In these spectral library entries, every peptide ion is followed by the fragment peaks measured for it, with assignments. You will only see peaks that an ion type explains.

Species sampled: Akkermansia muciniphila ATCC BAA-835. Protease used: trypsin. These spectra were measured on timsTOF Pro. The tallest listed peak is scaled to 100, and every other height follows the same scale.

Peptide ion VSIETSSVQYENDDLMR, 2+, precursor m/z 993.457
401.240, 4 "a4"; 429.232, 14 "b4"; 512.274, 4 "b5-H2O"; 530.283, 3 "b5"; 534.264, 3 "y4"; 599.297, 8 "b6-H2O"; 617.306, 4 "b6"; 763.333, 12 "y6"; 785.399, 10 "b8-H2O"; 834.854, 3 "y14-H2O++";
892.387, 8 "y7"; 913.454, 4 "b9-H2O"; 931.476, 5 "b9"; 984.965, 5 "precursor-NH3++"; 1055.447, 7 "y8"; 1077.517, 2 "b10-NH3"; 1094.523, 2 "b10"; 1183.508, 6 "y9"; 1985.909, 100 "precursor"
Conf.: confident

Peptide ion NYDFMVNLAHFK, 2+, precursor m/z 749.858
250.119, 41 "a2"; 257.137, 3 "internal HF-CO"; 261.085, 7 "b2-NH3"; 278.112, 38 "b2"; 279.098, 4 "internal YD"; 285.134, 6 "internal HF"; 356.173, 4 "internal AHF"; 376.114, 4 "b3-NH3"; 393.142, 40 "b3"; 426.164, 9 "internal YDF";
431.239, 20 "y3"; 469.254, 4 "internal LAHF"; 502.277, 28 "y4"; 512.213, 4 "a4"; 540.207, 26 "b4"; 611.298, 4 "y10++"; 615.360, 16 "y5"; 643.257, 6 "a5"; 671.245, 13 "b5"; 692.838, 12 "y11++";
693.335, 17 "y11++ isotope"; 729.397, 55 "y6"; 770.318, 3 "b6"; 828.469, 50 "y7"; 959.511, 37 "y8"; 1106.577, 20 "y9"; 1204.565, 3 "y10-NH3"; 1221.610, 8 "y10"; 1498.710, 100 "precursor"
Conf.: confident

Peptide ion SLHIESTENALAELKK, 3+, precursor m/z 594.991
275.207, 2 "y2"; 320.173, 2 "b3-H2O"; 338.181, 10 "b3"; 388.291, 5 "y3"; 427.255, 1 "internal LAEL"; 451.264, 6 "b4"; 497.232, 2 "b9-H2O++"; 499.320, 2 "y4-H2O"; 517.332, 10 "y4"; 532.750, 2 "b10-H2O++";
580.306, 9 "b5"; 588.369, 38 "y5"; 649.327, 4 "b6-H2O"; 666.851, 4 "y12++"; 667.339, 7 "b6"; 701.453, 32 "y6"; 740.390, 2 "a7"; 750.376, 12 "b7-H2O"; 768.388, 6 "b7"; 772.491, 17 "y7";
879.419, 7 "b8-H2O"; 886.533, 14 "y8"; 897.428, 14 "b8"; 993.463, 2 "b9-H2O"; 997.566, 1 "y9-H2O"; 1011.472, 19 "b9"; 1015.578, 4 "y9"; 1082.508, 19 "b10"; 1116.628, 2 "y10"; 1195.593, 2 "b11";
1203.655, 3 "y11"; 1266.631, 2 "b12"; 1314.681, 2 "y12-H2O"; 1445.778, 8 "y13"; 1565.814, 4 "y14-NH3"; 1582.839, 23 "y14"; 1695.919, 2 "y15"; 1782.956, 100 "precursor"
Conf.: confident

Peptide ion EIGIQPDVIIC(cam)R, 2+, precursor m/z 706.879
215.141, 3 "a2"; 225.124, 2 "b2-H2O"; 243.134, 3 "b2"; 282.143, 4 "b3-H2O"; 299.171, 4 "internal GIQ"; 300.154, 12 "b3"; 312.155, 2 "internal PDV"; 335.149, 3 "y2"; 385.245, 9 "a4"; 395.229, 10 "b4-H2O";
412.255, 3 "internal IGIQ"; 413.238, 10 "b4"; 425.240, 1 "internal PDVI"; 448.231, 9 "y3"; 513.300, 3 "a5"; 523.287, 6 "b5-H2O"; 541.295, 18 "b5"; 561.315, 11 "y4"; 585.817, 2 "y10++"; 660.382, 6 "y5";
697.872, 2 "precursor-H2O++"; 775.411, 5 "y6"; 834.435, 1 "b8-H2O"; 852.442, 2 "b8"; 855.432, 2 "y7-NH3"; 872.462, 100 "y7"; 982.510, 9 "y8-H2O"; 983.495, 4 "y8-NH3"; 1000.521, 32 "y8"; 1113.609, 2 "y9";
1153.599, 3 "y10-NH3"; 1170.628, 6 "y10"; 1283.710, 3 "y11"; 1412.750, 23 "precursor"
Conf.: confident